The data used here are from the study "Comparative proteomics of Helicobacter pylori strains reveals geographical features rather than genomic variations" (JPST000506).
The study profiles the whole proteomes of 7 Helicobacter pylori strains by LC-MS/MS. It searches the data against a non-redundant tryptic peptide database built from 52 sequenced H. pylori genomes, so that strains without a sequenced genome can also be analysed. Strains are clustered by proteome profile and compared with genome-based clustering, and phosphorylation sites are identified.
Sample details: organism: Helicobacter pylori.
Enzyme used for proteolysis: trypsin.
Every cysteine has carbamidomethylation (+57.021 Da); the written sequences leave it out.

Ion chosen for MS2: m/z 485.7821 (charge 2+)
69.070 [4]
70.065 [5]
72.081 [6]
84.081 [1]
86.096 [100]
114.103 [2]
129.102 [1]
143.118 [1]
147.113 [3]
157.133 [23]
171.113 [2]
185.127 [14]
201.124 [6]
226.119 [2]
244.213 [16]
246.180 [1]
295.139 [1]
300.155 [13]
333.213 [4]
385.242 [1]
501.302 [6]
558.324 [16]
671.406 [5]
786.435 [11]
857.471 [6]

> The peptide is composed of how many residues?
Length: 10 residues.

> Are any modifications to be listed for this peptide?
No modification to report.

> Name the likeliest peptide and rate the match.
1. IADIGPASVK	0.99

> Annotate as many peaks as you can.
Imm-P 70.065, Imm-V 72.081, Imm-K-NH3 84.081, Imm-L/I 86.096, y1-H2O 129.102, int(IG-CO) 143.118, y1 147.113, a2 157.133, int(IG) 171.113, b2 185.127, int(GPA) 226.119, y2 246.180, b3 300.155, y3 333.213, y5 501.302, y6 558.324, y7 671.406, y8 786.435, y9 857.471

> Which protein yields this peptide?
Phosphoglycerate kinase (pgk, A0A518YDI8, Helicobacter pylori), residues 300 to 309 (not unique: other genes encoding it, 1).